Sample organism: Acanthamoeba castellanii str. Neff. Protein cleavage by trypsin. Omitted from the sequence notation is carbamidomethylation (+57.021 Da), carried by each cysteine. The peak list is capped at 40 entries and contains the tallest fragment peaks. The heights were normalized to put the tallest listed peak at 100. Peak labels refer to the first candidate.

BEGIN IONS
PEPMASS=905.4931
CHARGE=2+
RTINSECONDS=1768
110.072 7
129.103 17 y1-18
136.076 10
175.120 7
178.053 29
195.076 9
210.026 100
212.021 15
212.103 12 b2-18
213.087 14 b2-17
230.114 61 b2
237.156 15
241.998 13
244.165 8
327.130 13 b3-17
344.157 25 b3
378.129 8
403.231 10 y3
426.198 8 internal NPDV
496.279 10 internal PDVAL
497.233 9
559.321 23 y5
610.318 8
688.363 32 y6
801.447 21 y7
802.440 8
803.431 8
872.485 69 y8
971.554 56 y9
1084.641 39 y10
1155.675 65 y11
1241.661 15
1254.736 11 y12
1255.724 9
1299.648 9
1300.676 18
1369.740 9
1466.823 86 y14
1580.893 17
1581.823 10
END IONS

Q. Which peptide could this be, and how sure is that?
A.
- TQNPDVALVAIEGVQQK: 99%

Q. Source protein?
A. Ribosomal protein L35Ae, putative (ACA1_038130, L8GLP8), residues 23 to 39.